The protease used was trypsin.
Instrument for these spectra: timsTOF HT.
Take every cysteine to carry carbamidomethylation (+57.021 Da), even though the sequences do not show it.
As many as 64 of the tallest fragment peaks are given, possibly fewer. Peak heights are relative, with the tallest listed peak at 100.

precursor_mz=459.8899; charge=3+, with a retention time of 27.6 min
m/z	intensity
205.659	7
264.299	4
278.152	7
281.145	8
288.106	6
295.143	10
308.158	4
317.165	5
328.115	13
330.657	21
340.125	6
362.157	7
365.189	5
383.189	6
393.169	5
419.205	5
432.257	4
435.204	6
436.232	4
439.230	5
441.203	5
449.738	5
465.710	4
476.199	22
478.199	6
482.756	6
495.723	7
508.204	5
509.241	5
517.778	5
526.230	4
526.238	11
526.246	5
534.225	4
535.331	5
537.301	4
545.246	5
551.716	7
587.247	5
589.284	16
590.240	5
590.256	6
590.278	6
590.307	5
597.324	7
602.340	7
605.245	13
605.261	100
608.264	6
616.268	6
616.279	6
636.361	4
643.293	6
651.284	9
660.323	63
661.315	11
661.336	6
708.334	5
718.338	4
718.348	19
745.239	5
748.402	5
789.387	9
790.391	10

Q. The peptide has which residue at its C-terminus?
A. Lysine [K].

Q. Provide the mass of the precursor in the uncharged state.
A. Computed: 1376.648 Da. Method: (m/z − 1.00728) × 3.

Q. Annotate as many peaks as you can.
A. 278.15 is y2 | 508.20 is y4 | 605.26 is y5 | 718.35 is y6 | 789.39 is y7 | 362.16 is b3 | 476.20 is b4 | 589.28 is b5 | 295.14 is b5++ | 660.32 is b6 | 616.28 is b11++ | 587.25 is y5-H2O | 643.29 is b6-NH3 | 328.12 is internal PDD | 436.23 is internal HNLA

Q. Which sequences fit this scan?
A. SHHNLALPDDMK
Assignment confidence: confident
Could also be: none in contention

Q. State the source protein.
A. GMP synthase [glutamine-hydrolyzing] (guaA, A0ABY6HYM2), residues 353 to 364.